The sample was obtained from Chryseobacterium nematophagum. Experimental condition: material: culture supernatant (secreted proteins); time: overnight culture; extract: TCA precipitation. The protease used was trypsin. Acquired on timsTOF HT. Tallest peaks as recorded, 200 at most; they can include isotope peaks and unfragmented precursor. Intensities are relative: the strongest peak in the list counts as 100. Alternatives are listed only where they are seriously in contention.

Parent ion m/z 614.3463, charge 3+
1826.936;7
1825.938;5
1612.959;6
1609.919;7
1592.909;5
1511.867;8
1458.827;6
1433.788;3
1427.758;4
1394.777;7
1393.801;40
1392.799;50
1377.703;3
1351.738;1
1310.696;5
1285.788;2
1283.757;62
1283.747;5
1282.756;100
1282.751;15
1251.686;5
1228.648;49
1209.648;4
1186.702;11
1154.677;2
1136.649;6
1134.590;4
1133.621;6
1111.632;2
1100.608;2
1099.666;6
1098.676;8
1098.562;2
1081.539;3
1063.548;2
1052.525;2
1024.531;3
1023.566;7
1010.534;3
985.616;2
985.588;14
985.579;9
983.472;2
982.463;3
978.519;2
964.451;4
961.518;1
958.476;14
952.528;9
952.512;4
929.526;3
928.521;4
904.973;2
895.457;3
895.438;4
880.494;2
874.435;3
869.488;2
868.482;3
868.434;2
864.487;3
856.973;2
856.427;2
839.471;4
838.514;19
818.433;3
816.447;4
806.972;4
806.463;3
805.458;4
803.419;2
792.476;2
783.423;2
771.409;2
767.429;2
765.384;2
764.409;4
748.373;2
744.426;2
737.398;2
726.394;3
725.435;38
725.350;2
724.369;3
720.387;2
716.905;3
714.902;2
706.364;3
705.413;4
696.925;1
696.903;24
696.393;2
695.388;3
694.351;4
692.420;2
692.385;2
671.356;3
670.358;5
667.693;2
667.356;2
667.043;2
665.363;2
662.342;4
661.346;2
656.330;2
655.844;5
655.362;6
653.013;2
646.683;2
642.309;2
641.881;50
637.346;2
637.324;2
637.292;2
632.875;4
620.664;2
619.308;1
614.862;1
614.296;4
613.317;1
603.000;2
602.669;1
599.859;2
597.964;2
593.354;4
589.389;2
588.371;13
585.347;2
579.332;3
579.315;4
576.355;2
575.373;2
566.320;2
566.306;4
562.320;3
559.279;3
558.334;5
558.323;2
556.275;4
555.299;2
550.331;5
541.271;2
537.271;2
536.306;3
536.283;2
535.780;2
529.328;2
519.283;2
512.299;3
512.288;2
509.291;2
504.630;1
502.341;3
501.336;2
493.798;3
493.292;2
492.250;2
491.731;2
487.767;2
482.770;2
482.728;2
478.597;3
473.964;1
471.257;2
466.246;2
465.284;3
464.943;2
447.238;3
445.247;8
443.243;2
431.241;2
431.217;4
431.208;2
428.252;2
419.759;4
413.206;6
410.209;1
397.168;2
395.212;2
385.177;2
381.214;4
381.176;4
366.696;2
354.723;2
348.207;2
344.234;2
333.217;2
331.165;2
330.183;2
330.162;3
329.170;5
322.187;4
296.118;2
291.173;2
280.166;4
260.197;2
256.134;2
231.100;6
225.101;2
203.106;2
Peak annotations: 203.106 -> a2 | 231.100 -> b2 | 260.197 -> y2 | 330.162 -> b3 | 413.206 -> b4-H2O | 419.759 -> y8^2 | 431.217 -> b4 | 445.247 -> int PSIF | 493.292 -> y9^2 | 501.336 -> y5 | 541.271 -> b5-H2O | 558.334 -> int PSIFI | 559.279 -> b5 | 588.371 -> y6 | 593.354 -> y11^2 | 632.875 -> y12-H2O^2 | 641.881 -> y12^2 | 656.330 -> b6 | 662.342 -> b12-NH3^2 | 695.388 -> int PSIFIH | 696.393 -> int PSIFIH iso1 | 696.903 -> y13-H2O^2 | 720.387 -> b13^2 | 725.350 -> b7-H2O | 725.435 -> y7 | 838.514 -> y8 | 856.427 -> b8 | 985.579 -> y9 | 1098.676 -> y10 | 1282.751 -> y12 | 1283.747 -> y12 iso1 | 1392.799 -> y13-H2O | 1393.801 -> y13-H2O iso1 | 1511.867 -> y14 | 1592.909 -> y15-H2O
Sequence: TEVTQPSIFIHSVAALK
How sure: high
Molecular formula: C84H137N21O25
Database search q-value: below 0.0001
Species: Chryseobacterium nematophagum
Residues the ladder does not order: T1-E2, L16-K17